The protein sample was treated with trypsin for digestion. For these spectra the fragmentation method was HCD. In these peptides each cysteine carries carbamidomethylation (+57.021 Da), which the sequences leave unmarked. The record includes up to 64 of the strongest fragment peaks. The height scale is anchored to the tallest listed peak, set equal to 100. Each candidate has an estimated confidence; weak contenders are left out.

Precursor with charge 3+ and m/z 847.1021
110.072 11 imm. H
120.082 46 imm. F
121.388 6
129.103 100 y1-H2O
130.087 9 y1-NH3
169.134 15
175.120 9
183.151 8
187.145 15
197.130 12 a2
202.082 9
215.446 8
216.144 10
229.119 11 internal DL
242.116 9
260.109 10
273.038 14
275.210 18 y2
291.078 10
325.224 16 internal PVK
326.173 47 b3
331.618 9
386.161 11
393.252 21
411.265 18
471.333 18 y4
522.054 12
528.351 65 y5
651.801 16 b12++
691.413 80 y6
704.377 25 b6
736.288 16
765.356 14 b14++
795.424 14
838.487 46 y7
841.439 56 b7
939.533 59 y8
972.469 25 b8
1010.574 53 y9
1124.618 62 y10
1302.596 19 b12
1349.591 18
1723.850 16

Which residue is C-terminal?
K = lysine.

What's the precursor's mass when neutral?
In daltons, 2538.284, from (m/z − 1.00728) × 3.

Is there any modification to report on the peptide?
Reportable modification: yes; cyclisation to pyroglutamate on the N-terminus.

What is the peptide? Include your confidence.
1. (-17.03)-QLTLQHHMGSADLNATFYGPVKK (confidence 99%)

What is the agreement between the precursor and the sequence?
theoretical_mz=847.0969; error=+6.1 ppm.

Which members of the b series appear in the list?
b3, b6, b7, b8, b12 and b14.

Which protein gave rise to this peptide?
Cullin-3 (CUL3, Q13618), residues 547 to 569.